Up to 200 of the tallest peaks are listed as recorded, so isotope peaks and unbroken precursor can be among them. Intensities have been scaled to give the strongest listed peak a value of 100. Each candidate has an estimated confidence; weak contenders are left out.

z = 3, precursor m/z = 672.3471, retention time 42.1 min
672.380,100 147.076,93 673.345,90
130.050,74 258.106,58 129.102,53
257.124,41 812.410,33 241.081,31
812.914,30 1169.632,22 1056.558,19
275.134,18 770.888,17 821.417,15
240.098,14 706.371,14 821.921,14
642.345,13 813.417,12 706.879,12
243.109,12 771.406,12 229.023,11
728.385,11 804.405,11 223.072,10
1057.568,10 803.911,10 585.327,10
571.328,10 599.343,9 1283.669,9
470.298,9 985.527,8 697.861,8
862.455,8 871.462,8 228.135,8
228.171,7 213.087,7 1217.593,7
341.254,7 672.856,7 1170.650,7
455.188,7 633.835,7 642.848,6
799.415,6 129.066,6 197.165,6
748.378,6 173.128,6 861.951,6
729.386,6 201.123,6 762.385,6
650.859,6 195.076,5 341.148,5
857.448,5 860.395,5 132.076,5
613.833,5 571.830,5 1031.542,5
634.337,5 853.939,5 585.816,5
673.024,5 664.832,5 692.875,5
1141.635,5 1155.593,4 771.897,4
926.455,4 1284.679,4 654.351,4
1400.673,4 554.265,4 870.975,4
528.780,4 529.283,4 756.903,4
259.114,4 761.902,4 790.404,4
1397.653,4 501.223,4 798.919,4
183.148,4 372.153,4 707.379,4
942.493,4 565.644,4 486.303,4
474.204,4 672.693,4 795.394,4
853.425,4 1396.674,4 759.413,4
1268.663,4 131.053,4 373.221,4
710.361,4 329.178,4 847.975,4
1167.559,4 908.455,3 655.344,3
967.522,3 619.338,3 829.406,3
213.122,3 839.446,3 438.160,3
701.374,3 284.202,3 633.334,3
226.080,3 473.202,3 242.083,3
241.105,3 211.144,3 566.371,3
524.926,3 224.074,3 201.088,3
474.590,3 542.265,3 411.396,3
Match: KVLEEEKEAINQETVQQ (confident)
Intensity explained: 51%
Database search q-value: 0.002
Protein match: Microtubule-associated protein 2 (MAP2, P11137)
Position in protein: 406-422
Protein's organism: Homo sapiens
Measured neutral mass: 2014.019 Da
Specificity: one end was not made by the enzyme
Fragment matches:
129.07 y(1)-H2O
130.05 y(1)-NH3
131.05 y(1)-NH3 13C
147.08 y(1)
173.13 internal TV-CO
201.09 internal EA
201.12 internal TV
211.14 b(2)-NH3
228.14 internal IN
228.17 b(2)
243.11 internal NQ
257.12 y(2)-H2O
258.11 y(2)-NH3
275.13 y(2)
341.25 b(3)
372.15 internal NQE
470.30 b(4)
528.78 b(9)++
529.28 b(9)++ 13C
585.33 b(10)++
599.34 b(5)
633.33 b(11)-H2O++
633.84 b(11)-NH3++
634.34 b(11)-NH3++ 13C
642.35 b(11)++
642.85 b(11)++ 13C
697.86 b(12)-NH3++
706.37 b(12)++
710.36 b(6)-H2O
728.39 b(6)
729.39 b(6) 13C
761.90 b(13)-H2O++
762.39 b(13)-NH3++
770.89 b(13)++
812.41 b(14)-H2O++
812.91 b(14)-H2O++ 13C
813.42 b(14)-H2O++ 13C2
821.42 b(14)++
821.92 b(14)++ 13C
839.45 b(7)-NH3
861.95 b(15)-H2O++
862.46 b(15)-NH3++
926.46 b(16)-NH3++
967.52 b(8)-H2O
985.53 b(8)
1056.56 b(9)
1057.57 b(9) 13C
1169.63 b(10)
1283.67 b(11)
1284.68 b(11) 13C

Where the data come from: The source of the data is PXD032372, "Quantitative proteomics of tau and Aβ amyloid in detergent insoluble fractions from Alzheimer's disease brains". The material is from Homo sapiens. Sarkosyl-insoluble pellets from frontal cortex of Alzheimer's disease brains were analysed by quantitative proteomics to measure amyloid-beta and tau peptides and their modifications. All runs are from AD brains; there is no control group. Experimental condition: material: frontal cortex; clinical group: Alzheimer's disease. enzyme=Lys-N. Mass spectrometer Orbitrap Eclipse, fragmentation HCD.